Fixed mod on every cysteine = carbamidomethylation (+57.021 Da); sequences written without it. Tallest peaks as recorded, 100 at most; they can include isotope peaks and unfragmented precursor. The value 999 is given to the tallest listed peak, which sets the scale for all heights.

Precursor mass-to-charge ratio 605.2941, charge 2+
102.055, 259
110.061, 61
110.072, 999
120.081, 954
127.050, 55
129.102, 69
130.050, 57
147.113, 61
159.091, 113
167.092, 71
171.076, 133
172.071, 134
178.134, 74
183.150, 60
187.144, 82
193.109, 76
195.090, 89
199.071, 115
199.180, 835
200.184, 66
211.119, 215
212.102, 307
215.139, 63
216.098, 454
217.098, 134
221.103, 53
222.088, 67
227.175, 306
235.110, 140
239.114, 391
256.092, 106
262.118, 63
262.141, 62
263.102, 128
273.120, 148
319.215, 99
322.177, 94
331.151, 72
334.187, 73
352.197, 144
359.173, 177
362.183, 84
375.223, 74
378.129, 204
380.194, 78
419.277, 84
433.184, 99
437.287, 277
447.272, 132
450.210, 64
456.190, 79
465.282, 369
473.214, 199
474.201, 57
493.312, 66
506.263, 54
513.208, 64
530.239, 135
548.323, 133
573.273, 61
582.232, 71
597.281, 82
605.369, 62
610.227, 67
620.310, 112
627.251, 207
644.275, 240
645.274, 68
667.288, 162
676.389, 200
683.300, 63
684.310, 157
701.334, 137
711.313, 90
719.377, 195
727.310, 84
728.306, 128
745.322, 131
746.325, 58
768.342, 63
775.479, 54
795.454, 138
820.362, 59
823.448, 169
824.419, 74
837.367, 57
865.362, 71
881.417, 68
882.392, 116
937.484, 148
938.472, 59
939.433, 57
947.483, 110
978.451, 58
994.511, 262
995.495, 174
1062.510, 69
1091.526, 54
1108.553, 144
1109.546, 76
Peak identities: 147.113: y1 +K, 262.141: y2 +D, 375.223: y3 +L, 506.263: y4 +M, 620.310: y5 +N, 719.377: y6 +V, 947.483: y8 +DI, 1062.510: y9 +D, 263.102: b2 +FD, 378.129: b3 +D, 129.102: y1-H2O, 235.110: a2, 120.081: Imm-F
Suggested sequence: FDDIVNMLDK
Posterior probability: 0.99
Elemental formula: C53H84N12O18S
Theoretical neutral mass: 1208.5747 Da
Error: -0.9 ppm
Bond coverage: 9 of 9
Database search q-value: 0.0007
Protein: Ephrin type-A receptor 5 (Epha5, P54757)
Residues: 927-936
Residues the ladder does not order: none

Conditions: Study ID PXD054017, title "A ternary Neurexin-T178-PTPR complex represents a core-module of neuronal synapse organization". Species listed for the study: Mus musculus and Rattus norvegicus. Sample conditions: genotype: T178B knockdown (shRNA); treatment: affinity purification with anti-PTPRS; method: Q Exactive HF-X, HCD top25. Protease: trypsin.